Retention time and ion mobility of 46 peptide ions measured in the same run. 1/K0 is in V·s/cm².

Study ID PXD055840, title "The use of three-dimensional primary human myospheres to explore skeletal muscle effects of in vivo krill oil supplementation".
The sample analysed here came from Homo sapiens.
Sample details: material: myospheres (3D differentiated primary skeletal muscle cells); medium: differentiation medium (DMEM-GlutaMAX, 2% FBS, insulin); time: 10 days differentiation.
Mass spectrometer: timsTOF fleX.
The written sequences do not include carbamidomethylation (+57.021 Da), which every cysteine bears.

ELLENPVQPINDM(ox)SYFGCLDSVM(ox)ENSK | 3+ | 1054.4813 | 35.9 min | 1.048
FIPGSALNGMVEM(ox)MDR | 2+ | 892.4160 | 35.0 min | 1.069
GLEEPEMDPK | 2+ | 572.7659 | 16.8 min | 0.886
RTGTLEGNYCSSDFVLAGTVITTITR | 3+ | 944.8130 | 39.4 min | 1.000
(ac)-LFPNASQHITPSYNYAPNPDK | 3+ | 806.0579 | 31.3 min | 1.017
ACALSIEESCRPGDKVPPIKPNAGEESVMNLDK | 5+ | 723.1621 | 25.5 min | 0.942
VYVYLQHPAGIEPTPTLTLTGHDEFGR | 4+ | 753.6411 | 32.0 min | 0.990
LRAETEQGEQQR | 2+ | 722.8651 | 5.4 min | 0.940
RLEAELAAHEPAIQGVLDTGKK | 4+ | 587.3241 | 25.1 min | 0.888
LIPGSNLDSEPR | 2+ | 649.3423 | 19.7 min | 0.947
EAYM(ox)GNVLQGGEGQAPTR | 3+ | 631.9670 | 18.3 min | 0.884
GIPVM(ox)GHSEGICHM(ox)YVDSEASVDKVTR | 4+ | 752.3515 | 19.2 min | 0.927
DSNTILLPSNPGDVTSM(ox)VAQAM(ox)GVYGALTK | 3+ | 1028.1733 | 39.5 min | 1.178
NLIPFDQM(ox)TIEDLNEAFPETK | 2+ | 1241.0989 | 41.3 min | 1.266
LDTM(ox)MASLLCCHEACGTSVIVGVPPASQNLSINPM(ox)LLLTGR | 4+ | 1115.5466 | 41.5 min | 0.987
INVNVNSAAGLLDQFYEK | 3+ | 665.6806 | 39.0 min | 0.933
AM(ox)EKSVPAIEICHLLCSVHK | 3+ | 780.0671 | 34.1 min | 0.982
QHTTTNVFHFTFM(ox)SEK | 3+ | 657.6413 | 24.6 min | 0.904
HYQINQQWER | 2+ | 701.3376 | 15.9 min | 0.937
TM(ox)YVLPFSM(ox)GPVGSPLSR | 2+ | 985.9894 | 35.2 min | 1.107
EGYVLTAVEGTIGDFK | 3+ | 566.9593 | 38.1 min | 0.855
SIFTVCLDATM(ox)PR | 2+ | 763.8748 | 32.5 min | 1.007
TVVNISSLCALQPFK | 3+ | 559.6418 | 36.9 min | 0.858
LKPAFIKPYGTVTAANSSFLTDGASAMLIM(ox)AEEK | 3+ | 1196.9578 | 36.3 min | 1.213
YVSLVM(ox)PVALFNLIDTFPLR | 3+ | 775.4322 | 42.1 min | 1.043
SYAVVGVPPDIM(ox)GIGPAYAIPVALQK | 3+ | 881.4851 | 40.6 min | 1.069
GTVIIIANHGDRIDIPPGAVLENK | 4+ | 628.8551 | 30.1 min | 0.881
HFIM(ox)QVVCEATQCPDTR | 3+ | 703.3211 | 25.0 min | 0.901
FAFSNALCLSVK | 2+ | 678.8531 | 34.6 min | 0.982
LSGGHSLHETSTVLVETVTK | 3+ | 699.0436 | 22.3 min | 0.872
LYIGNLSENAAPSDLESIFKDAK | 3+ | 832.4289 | 37.5 min | 0.976
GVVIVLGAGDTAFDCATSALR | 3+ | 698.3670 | 37.7 min | 0.960
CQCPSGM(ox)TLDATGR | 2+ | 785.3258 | 11.6 min | 0.970
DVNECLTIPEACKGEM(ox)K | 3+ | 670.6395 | 20.8 min | 0.895
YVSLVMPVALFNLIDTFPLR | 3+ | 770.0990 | 42.2 min | 0.910
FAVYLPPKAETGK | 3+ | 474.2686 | 23.0 min | 0.867
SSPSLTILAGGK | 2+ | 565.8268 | 26.3 min | 0.866
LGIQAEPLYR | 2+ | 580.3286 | 25.1 min | 0.902
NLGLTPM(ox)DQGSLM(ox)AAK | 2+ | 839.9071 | 22.2 min | 1.034
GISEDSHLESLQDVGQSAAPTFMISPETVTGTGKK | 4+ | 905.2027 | 32.7 min | 1.095
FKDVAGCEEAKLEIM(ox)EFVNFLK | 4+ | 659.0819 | 40.8 min | 0.897
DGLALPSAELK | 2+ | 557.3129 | 28.6 min | 0.880
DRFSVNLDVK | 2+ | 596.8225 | 23.2 min | 0.904
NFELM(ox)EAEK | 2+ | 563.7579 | 18.5 min | 0.882
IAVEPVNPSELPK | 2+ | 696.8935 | 26.5 min | 0.965
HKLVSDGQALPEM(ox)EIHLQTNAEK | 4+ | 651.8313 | 19.7 min | 0.916